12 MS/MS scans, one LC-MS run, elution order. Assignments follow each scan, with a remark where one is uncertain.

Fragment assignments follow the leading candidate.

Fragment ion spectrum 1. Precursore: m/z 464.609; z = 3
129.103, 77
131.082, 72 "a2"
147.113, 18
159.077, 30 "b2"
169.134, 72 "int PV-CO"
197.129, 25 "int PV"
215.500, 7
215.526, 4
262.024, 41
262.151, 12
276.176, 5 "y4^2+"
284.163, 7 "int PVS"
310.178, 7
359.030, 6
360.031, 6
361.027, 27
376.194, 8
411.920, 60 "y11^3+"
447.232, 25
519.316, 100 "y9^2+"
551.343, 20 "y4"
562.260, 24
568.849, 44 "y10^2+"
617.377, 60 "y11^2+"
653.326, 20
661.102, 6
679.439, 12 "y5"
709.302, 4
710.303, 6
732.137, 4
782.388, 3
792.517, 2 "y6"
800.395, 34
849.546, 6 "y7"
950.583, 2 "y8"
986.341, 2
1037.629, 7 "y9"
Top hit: SAPVSTGIKK[+14.0157]PHR
Posterior probability: 70%
Lower-ranked matches: SAPVSTGIKKPHR[+14.0157] 15%
Protein match: Histone H3 (PF3D7_0617900, C6KT19)

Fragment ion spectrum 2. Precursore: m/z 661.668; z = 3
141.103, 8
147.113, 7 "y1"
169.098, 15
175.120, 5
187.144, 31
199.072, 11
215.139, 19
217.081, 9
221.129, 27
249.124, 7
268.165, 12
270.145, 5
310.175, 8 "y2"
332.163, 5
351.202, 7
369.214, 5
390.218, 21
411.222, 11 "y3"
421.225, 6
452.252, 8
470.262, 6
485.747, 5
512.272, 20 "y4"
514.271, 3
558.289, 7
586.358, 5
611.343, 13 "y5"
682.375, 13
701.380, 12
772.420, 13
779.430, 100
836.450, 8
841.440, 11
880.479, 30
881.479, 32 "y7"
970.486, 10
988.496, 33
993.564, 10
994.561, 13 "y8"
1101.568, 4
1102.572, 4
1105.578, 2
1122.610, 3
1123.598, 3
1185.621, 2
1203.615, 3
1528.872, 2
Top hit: MFM[+15.9949]FSTNILNRVTTYK isolated at M+1
Posterior probability: 45%
Lower-ranked matches: M[+15.9949]FMFSTNILNRVTTYK isolated at M+1 40%
Protein match: Uncharacterized protein (PF3D7_0719400, Q8IBQ8)

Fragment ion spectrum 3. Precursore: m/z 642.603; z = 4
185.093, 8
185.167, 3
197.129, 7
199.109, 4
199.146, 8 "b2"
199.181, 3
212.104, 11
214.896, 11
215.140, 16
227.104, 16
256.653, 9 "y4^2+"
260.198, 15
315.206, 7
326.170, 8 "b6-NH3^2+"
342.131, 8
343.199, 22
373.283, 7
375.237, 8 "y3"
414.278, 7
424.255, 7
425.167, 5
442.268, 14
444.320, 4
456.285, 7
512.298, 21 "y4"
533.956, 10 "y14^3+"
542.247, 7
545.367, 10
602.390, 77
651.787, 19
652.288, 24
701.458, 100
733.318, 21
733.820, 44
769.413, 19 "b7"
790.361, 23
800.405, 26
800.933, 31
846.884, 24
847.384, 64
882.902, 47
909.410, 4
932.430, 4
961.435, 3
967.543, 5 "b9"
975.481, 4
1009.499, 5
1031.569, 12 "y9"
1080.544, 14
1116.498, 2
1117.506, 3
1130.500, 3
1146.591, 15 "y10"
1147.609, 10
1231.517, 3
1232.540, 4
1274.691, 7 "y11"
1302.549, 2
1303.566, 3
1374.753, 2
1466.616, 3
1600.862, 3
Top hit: VVKPDETVVPEVKDGYSVIHLSR isolated at M+1
Posterior probability: 85%
Lower-ranked matches: -
Modifications: none
Share of listed intensity explained: 14%
Protein match: Nucleoplasmin-like domain-containing protein (PF3D7_0813300, C0H4U4)
Order taken from the database: K3-T7, P10-V12, G15-I19, L21-R23

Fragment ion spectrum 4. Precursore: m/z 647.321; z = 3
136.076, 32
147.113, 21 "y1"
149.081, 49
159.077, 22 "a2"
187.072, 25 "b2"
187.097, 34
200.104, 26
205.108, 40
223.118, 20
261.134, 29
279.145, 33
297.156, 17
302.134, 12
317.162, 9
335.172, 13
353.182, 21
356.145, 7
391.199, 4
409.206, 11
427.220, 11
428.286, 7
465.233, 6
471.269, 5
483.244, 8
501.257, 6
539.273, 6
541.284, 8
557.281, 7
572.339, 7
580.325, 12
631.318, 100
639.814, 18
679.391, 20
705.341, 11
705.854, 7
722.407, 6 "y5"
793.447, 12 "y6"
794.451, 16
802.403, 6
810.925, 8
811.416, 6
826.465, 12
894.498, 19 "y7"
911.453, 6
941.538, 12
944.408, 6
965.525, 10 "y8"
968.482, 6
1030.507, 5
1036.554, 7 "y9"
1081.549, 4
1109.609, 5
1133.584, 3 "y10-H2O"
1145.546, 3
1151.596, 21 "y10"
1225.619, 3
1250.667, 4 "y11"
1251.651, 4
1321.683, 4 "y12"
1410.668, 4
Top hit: GETTTEAVDAATAEK[+72.0211]VFK
Posterior probability: 55%
Lower-ranked matches: -

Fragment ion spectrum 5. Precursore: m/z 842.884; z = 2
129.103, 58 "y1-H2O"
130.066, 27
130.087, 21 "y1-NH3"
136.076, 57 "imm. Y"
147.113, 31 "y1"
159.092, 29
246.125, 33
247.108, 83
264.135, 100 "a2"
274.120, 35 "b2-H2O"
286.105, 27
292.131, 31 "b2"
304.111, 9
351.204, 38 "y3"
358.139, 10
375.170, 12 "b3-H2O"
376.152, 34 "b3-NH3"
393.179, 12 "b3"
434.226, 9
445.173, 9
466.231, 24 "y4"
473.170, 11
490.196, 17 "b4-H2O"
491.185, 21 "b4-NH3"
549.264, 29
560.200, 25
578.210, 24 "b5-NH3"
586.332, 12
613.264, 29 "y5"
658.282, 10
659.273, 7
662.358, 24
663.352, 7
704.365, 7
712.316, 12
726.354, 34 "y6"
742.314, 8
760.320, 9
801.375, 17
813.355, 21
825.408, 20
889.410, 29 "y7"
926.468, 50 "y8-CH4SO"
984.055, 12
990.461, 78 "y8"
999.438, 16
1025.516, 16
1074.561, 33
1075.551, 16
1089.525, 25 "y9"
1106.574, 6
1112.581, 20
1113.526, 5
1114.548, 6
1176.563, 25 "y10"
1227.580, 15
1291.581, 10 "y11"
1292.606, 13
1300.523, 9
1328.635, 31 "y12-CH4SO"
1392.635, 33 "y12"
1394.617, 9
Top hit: QYTDSVTYLM[+15.9949]DGFK isolated at M+1
Posterior probability: 99%
Lower-ranked matches: -
Modifications: oxidation on M10
Share of listed intensity explained: 58%
Protein match: Merozoite surface protein 9 (MSP9, Q8I5D2)
Order taken from the database: Q1-Y2, G12-F13

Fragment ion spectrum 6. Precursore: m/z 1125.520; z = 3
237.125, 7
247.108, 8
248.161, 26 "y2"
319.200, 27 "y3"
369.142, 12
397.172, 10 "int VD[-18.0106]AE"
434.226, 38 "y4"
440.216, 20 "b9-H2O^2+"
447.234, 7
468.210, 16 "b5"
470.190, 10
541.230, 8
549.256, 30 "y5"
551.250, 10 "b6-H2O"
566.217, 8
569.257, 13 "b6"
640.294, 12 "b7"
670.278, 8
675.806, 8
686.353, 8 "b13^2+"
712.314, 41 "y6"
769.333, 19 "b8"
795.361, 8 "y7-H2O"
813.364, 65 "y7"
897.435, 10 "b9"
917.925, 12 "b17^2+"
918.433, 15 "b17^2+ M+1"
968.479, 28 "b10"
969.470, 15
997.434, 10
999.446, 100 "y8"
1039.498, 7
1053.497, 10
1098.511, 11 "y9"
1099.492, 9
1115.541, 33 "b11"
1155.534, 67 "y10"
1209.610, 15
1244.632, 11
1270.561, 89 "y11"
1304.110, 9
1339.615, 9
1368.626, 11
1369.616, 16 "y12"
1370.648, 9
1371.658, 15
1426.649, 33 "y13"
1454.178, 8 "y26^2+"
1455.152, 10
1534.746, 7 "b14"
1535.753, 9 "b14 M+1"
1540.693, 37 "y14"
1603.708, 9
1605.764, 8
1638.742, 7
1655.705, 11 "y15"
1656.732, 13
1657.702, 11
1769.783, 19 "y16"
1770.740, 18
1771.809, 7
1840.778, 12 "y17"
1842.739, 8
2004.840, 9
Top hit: AVD[-18.0106]AETAEKAFKQYANDNGVDGVWTYDDATK
Posterior probability: 50%
Lower-ranked matches: AVDAE[-18.0106]TAEKAFKQYANDNGVDGVWTYDDATK 30%
Protein match: Immunoglobulin G-binding protein G (spg, P06654)

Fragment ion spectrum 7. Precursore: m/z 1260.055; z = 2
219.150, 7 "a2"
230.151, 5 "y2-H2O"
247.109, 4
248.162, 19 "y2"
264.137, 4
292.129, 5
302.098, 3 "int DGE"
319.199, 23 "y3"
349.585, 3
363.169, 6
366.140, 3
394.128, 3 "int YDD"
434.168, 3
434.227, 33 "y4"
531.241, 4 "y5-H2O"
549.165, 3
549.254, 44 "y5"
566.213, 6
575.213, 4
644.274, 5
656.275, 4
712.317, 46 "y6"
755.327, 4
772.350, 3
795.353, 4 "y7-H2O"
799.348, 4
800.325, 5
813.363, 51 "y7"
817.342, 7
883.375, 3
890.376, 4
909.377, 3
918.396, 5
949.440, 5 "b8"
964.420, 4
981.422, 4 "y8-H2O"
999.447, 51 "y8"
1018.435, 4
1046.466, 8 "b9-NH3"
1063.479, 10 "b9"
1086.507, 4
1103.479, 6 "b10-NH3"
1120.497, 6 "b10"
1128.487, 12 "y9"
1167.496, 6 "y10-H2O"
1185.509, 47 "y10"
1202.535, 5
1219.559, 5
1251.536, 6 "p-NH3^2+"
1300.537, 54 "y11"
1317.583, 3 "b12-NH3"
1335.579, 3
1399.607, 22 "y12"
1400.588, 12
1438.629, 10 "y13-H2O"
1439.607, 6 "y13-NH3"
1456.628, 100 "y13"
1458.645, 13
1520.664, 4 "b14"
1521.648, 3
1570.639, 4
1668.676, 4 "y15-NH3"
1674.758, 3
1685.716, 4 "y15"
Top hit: VFKQ[-17.0265]YANDNGVDGEWTYDDATK
Posterior probability: 30%
Lower-ranked matches: VFKQYAN[-17.0265]DNGVDGEWTYDDATK 25%; VFKQYANDN[-17.0265]GVDGEWTYDDATK 10%

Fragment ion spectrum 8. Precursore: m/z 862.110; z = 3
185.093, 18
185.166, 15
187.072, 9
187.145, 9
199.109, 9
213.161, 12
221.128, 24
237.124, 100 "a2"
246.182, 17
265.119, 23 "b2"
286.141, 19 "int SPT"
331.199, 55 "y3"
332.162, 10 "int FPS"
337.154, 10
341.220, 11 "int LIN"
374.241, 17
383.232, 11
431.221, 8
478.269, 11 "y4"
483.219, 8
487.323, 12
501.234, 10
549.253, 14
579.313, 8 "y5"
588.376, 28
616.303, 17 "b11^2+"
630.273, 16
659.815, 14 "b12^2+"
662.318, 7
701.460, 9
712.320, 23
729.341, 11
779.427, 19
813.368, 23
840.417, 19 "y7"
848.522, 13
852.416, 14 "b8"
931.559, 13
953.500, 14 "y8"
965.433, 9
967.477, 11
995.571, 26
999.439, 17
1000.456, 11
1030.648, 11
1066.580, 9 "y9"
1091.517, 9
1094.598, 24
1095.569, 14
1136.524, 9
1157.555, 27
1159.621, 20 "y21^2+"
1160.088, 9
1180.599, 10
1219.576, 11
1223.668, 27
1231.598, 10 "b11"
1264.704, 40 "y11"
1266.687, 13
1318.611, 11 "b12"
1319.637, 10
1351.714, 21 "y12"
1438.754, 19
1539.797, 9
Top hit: TYSSGIKDLEHSPTLINFTFPSK isolated at M+2
Posterior probability: 90%
Lower-ranked matches: -
Modifications: none
Share of listed intensity explained: 40%
Protein match: Regulator of chromosome condensation, putative (PF3D7_0711500, C0H4M6)
Order taken from the database: T1-Y2, S3-D8, L9-H11, P13-T14, N17-F18, P21-K23

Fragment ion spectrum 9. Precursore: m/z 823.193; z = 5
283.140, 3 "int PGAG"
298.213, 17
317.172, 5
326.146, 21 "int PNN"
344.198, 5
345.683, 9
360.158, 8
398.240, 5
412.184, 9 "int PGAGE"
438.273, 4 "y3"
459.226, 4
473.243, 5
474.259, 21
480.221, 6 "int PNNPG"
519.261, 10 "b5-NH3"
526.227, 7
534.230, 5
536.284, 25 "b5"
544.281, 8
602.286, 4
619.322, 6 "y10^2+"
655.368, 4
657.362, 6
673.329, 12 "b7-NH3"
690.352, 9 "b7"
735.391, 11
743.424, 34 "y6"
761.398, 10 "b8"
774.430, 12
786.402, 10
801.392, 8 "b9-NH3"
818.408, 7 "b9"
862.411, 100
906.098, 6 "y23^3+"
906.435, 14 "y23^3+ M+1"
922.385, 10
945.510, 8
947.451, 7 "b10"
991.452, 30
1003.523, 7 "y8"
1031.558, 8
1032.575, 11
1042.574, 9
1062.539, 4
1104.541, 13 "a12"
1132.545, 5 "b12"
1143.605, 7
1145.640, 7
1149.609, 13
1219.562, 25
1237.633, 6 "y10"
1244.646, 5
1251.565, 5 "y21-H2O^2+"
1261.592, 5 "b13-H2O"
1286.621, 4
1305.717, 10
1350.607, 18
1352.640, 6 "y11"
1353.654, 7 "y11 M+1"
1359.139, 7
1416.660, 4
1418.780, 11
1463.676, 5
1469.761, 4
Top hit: PIPNNPGAGENAFDPVFVKDDDGYDLDSFM[+15.9949]IPAHYKK isolated at M+2
Posterior probability: 90%
Lower-ranked matches: -
Modifications: oxidation on M30
Share of listed intensity explained: 35%
Protein match: Hypoxanthine phosphoribosyltransferase (PF3D7_1012400, Q8IJS1)
Order taken from the database: P1-N5, P6-G7, N11-A12, F13-D14, P15-L26, S28-F29, M30-I31, P32-H34, Y35-K37

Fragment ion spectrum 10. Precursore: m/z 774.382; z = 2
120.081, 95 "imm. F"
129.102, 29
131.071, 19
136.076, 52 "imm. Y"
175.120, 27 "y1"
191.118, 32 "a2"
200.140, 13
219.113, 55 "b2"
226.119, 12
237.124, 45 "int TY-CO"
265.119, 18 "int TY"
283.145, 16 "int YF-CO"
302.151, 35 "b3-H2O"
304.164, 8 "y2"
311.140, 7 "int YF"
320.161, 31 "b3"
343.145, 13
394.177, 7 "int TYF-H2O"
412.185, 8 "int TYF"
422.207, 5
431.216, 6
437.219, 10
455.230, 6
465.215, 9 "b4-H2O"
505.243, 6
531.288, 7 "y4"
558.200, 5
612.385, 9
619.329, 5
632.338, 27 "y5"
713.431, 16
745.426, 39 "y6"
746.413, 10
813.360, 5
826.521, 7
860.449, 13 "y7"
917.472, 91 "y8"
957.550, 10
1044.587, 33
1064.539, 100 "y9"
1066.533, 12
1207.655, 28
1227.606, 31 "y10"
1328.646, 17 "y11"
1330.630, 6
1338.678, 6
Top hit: FATYFGDITNIER isolated at M+1
Posterior probability: 99%
Lower-ranked matches: -
Modifications: none
Share of listed intensity explained: 74%
Protein match: Clathrin adaptor domain-containing protein, putative (PF3D7_1246300, Q8I4W9)
Order taken from the database: F1-A2, N10-I11

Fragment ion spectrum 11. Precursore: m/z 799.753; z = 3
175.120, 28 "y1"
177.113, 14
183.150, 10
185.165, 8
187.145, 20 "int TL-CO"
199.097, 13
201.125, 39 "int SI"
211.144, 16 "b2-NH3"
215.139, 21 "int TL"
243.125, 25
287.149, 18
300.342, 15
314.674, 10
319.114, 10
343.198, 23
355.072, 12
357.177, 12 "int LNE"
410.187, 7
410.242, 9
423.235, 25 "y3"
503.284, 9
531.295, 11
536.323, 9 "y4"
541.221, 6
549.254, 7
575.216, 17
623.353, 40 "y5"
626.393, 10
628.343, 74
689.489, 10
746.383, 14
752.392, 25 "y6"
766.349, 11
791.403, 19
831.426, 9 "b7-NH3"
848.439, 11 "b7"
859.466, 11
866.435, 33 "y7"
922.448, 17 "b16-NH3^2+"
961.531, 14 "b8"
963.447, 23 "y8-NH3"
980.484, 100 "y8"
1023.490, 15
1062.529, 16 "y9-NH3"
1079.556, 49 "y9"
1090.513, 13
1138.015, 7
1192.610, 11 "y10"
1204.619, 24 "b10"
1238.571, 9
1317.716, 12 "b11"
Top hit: VKELYNTLNELVNNESITFR isolated at M+1
Posterior probability: 99%
Lower-ranked matches: -
Modifications: none
Share of listed intensity explained: 57%
Protein match: Polyadenylate-binding protein-interacting protein 1, putative (PF3D7_1107300, Q8IIS9)
Order taken from the database: V1-T7, N9-E10, T18-F19

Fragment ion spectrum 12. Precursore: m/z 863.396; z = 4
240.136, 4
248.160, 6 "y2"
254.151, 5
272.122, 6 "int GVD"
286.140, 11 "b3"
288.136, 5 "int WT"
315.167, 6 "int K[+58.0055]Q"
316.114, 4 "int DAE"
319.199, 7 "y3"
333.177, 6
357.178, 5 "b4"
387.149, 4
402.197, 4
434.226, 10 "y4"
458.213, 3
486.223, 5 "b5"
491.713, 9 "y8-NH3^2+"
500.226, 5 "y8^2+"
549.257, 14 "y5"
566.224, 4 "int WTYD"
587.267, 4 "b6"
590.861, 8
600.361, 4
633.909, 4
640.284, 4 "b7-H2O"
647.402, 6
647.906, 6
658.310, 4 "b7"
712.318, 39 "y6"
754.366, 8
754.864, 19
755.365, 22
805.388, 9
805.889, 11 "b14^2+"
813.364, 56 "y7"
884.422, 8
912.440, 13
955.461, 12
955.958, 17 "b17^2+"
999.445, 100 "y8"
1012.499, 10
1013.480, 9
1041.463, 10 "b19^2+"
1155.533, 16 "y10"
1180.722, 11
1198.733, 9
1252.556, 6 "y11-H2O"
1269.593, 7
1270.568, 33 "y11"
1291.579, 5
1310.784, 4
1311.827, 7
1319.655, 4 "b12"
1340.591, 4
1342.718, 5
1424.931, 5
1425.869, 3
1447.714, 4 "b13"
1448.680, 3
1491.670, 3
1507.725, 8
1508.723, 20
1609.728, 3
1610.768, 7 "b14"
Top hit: AVDAETAEKAFK[+58.0055]QYANDNGVDGVWTYDDATK
Posterior probability: 35%
Lower-ranked matches: AVDAETAEK[+58.0055]AFKQYANDNGVDGVWTYDDATK 35%

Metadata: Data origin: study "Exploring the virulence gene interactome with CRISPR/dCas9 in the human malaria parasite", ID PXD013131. The biological material was derived from Plasmodium falciparum 3D7. The study identifies proteins associated with var virulence gene regulatory elements in Plasmodium falciparum by targeting a tagged, catalytically inactive Cas9 to var promoters or introns, cross-linking, and immunoprecipitating chromatin for label-free proteomics. A non-targeted dCas9 strain served as background control, with replicate immunoprecipitations per strain. Sample conditions: strain: 3D7. Proteins were digested with trypsin. Mass spectrometer Q Exactive HF-X, fragmentation HCD.